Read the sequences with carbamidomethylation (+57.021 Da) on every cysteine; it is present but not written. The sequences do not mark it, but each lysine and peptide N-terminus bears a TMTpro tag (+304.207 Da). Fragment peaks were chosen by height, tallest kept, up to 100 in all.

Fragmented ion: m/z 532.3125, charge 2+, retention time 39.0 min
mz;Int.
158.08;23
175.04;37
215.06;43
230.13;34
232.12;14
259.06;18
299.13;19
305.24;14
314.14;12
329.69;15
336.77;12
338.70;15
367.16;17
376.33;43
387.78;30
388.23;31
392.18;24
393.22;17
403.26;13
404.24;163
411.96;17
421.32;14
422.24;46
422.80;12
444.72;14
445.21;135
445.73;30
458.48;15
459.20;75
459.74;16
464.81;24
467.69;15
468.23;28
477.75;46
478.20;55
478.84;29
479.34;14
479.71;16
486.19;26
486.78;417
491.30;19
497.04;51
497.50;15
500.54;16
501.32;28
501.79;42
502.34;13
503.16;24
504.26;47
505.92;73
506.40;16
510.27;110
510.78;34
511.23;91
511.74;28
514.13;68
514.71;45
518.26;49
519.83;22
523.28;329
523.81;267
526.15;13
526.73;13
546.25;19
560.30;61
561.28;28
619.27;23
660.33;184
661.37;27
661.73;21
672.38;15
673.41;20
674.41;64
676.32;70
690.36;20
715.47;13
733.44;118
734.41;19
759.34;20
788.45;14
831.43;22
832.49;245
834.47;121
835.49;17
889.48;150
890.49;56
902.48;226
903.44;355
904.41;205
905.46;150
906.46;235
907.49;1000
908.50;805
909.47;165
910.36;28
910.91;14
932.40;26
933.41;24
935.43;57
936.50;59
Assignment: VNTGGVGR 99%
Formula: C38[13C]7H79N13[15N]2O14; Monoisotopic mass: 1062.6106 Da; Protein match: Formaldehyde dehydrogenase MscR, NAD/mycothiol-dependent / S-nitrosomycothiol reductase MscR (KY5_1139, A0A291Q3T2); Location: 172-179; Species: Streptomyces formicae; Observed mass: 1062.610 Da; Termini: one end was not made by the enzyme
Identified fragments: {"523.28": "p-H2O++", "832.49": "b_6+", "660.33": "y_7+", "404.24": "b_1+", "889.48": "b_7+", "445.21": "y_5+", "733.44": "b_5+", "676.32": "b_4+", "890.49": "b_7+ isotope", "518.26": "b_2+", "215.06": "y_2-NH3+", "376.33": "a_1+", "175.04": "y_1+", "388.23": "y_4+", "501.32": "b_2-NH3+", "661.37": "y_7+ isotope", "158.08": "y_1-NH3+", "619.27": "b_3+", "734.41": "b_5+ isotope"}

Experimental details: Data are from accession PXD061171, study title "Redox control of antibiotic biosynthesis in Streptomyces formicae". The sample analysed here came from Streptomyces formicae. Protein digestion was performed with trypsin. Run on Orbitrap Eclipse, fragmented with CID. The fragment scans are low resolution (about ±0.5 m/z).